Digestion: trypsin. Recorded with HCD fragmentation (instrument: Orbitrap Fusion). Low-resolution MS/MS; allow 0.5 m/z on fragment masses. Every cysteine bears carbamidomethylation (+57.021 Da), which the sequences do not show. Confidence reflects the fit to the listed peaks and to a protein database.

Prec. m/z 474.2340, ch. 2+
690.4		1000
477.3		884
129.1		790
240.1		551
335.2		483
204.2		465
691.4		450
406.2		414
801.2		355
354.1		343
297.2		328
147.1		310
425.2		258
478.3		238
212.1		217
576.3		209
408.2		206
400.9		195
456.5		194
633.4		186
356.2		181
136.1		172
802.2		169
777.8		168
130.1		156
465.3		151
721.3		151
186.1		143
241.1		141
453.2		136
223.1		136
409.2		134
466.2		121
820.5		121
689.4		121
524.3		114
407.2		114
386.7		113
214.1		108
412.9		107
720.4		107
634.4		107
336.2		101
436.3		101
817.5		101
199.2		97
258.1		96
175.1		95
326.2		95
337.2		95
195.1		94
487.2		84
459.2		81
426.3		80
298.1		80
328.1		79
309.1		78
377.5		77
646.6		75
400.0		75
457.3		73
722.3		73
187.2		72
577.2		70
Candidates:
1. EQGGVAAMGK, probability 99%
Mods: none | Formula: C38H66N12O14S | Theoretical neutral mass: 946.4542 Da | Mass error: -0.8 ppm | Explained intensity: 62% | Bond coverage: 8 of 9 | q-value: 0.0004 | Measured neutral mass: 946.453 Da | Residues the ladder does not order: E1-Q2
Assignments:
m/z 147.1: y1
m/z 204.2: y2
m/z 335.2: y3
m/z 406.2: y4
m/z 477.3: y5
m/z 576.3: y6
m/z 633.4: y7
m/z 690.4: y8
m/z 258.1: b2
m/z 801.2: b9
m/z 129.1: y1-H2O
m/z 186.1: y2-H2O
m/z 240.1: b2-H2O
m/z 297.2: b3-H2O
m/z 354.1: b4-H2O
m/z 453.2: b5-H2O
m/z 524.3: b6-H2O
m/z 465.3: p-H2O++
m/z 407.2: y4 M+1
m/z 478.3: y5 M+1
m/z 577.2: y6 M+1
m/z 691.4: y8 M+1
m/z 802.2: b9 M+1